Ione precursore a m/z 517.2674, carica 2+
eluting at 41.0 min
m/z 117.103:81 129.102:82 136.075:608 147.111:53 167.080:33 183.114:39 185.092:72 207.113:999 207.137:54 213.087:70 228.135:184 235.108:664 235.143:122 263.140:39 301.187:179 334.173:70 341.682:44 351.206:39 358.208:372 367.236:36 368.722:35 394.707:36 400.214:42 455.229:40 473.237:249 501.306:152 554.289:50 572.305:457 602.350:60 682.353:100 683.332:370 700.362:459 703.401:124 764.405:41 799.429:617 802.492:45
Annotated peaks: 147.11: y1 | 301.19: y3 | 358.21: y4 | 473.24: y5 | 572.31: y6 | 700.36: y7 | 799.43: y8 | 400.21: y8^2 | 235.11: b2 | 334.17: b3 | 129.10: y1-H2O | 455.23: y5-H2O | 554.29: y6-H2O | 682.35: y7-H2O | 683.33: y7-NH3 | 341.68: y7-H2O^2 | 207.11: a2 | 228.14: internal VQ | 235.14: internal YV-CO | 263.14: internal YV | 136.08: Y immonium
Proposed peptide: AYVQVDGPGK (confidence 0.99)
Calculated mass: 1032.5240 Da; Mass error: -3.6 ppm; Intensity explained: 86%; Bond coverage: 7 of 9; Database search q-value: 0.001; Protein: TEP1-F (BV898_06922, A0A1W0WV32); Position in protein: 297-306; Measured neutral mass: 1032.520 Da

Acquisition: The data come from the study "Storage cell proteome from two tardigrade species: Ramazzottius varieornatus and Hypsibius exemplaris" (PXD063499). The study's record names Ramazzottius varieornatus and Hypsibius exemplaris. The sample: material: storage cells; treatment: starved 48 h. The enzyme used for digestion was trypsin. Acquisition: HCD on Orbitrap Exploris 480.